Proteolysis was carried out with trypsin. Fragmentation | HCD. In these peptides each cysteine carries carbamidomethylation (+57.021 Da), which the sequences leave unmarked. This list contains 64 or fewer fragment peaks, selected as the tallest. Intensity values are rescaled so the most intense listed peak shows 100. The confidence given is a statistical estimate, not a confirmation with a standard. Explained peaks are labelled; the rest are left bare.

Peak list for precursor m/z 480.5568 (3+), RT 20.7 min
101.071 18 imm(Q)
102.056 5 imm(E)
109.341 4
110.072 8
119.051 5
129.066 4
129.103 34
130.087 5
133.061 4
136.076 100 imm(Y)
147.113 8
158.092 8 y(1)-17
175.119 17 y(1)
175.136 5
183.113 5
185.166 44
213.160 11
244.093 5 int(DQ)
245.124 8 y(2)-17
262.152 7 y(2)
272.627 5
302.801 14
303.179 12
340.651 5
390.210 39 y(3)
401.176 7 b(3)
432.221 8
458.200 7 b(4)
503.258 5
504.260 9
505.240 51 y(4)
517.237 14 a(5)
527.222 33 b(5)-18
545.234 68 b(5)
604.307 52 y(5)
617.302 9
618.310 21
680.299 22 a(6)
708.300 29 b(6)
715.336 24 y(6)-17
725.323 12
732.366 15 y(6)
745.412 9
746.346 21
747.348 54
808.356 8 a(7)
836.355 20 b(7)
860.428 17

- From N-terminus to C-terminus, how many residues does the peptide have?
  A total of 12 residues.

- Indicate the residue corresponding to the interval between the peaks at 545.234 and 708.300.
  The spacing of 163.066 matches tyrosine (Y), whose residue mass is 163.063.

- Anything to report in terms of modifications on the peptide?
  The answer is no.

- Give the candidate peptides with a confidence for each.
  - RDEGSYQVDQSR | 0.99

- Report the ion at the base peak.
  For m/z 136.076, the assignment is imm(Y): the immonium ion of tyrosine.

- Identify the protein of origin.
  Neurexin-2 (Nrxn2, E9Q7X7, Mus musculus), residues 1661 to 1672; the same sequence is also encoded elsewhere (other genes: 2).